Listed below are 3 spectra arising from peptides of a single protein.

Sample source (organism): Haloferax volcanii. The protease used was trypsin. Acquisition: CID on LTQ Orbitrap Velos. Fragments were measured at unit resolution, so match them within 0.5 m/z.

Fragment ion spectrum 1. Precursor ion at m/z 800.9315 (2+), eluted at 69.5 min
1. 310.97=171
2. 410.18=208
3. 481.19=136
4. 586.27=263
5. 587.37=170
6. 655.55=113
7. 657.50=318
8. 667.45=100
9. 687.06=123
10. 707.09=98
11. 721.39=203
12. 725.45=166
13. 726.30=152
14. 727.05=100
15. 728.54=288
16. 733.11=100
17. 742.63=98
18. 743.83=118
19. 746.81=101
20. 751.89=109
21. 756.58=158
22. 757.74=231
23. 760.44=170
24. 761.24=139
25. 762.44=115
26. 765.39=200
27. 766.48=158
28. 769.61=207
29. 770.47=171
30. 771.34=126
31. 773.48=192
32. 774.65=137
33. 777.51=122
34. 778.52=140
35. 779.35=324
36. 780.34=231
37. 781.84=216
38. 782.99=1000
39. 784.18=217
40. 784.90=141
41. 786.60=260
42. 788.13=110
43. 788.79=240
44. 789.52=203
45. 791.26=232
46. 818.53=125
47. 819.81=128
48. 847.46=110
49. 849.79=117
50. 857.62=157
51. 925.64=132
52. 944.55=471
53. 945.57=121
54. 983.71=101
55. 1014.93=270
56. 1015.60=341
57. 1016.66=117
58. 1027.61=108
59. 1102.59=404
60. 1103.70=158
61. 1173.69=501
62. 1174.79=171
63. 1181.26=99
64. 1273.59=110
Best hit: EQAVASASEAANLVLK (prob. 99%)
Fragment assignments:
y12 1173.69
y9 944.55
y11 1102.59
y10 1015.60
y6 657.50
y7 728.54
b6 or y5 586.27
b4-18 410.18
y12 iso1 1174.79
y11 iso1 1103.70
y8 857.62
b5-18 481.19
y9 iso1 945.57
y10 iso1 1016.66

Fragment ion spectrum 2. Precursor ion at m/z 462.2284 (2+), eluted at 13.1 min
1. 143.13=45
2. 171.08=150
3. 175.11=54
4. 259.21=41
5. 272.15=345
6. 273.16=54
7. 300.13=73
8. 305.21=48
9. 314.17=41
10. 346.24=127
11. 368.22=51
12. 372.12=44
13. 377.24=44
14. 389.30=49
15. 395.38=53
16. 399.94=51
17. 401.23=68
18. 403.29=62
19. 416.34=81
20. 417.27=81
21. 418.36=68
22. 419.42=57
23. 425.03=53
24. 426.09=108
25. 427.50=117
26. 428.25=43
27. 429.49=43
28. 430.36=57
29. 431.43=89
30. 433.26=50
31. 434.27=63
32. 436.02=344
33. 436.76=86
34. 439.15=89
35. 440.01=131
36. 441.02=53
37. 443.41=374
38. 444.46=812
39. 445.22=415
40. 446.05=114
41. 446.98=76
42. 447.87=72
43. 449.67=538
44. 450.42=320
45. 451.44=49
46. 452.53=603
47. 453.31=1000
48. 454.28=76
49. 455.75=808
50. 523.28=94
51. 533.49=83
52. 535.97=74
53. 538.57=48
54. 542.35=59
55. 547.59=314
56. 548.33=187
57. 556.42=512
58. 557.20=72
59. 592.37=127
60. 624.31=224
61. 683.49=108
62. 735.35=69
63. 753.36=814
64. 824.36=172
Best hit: VAETSMTGK (prob. 99%)
Fragment assignments:
parent-18^2 453.31
y7 753.36
a3 272.15
y4 436.02
y6 624.31
y8 824.36
b2 171.08
y5 523.28
b3 300.13
y7-18 735.35
b4 401.23
y3 305.21
a2 143.13
y7^2 377.24

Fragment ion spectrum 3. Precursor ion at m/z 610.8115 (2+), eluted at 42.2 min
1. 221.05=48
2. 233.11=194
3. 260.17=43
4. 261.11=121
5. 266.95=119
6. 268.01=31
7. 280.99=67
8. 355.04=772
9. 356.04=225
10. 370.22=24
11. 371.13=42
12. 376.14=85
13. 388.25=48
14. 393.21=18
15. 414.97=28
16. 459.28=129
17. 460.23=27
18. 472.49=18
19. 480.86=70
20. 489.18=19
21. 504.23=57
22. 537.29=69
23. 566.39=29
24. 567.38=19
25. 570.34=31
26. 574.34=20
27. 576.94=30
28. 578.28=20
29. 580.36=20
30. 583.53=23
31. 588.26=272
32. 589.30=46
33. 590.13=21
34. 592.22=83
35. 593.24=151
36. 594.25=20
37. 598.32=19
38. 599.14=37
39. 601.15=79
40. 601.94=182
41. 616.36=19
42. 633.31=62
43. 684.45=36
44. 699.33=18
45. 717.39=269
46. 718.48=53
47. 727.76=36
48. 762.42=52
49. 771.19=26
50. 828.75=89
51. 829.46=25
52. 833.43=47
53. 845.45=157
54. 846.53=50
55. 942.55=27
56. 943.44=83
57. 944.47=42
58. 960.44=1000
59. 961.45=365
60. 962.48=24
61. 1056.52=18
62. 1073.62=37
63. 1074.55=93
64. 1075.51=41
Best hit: FLDQEEAQLK (prob. 99%)
Fragment assignments:
y8 960.44
y5 588.26
y6 717.39
a2 233.11
parent-18^2 601.94
y7 845.45
y4 459.28
b2 261.11
b9 1074.55
b3 376.14
b8-18 or y8-17 943.44
y8^2 480.86
y9^2 537.29
b5 633.31
b4 504.23
y6 iso1 718.48
b6 762.42
y7 iso1 846.53
y3 388.25
b7 833.43
y5 iso1 589.30
y2 260.17
y3-17 371.13
b9 iso1 1075.51
y9 1073.62
y5-18 570.34
y4 iso1 460.23
y3-18 370.22
y6-18 699.33

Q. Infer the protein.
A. Thermosome subunit 2 (cct2, O30560).

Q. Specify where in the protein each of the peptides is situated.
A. VAETSMTGK (159-167), FLDQEEAQLK (271-280), EQAVASASEAANLVLK (503-518).

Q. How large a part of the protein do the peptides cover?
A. The covered part amounts to 35 of 557 residues (6%).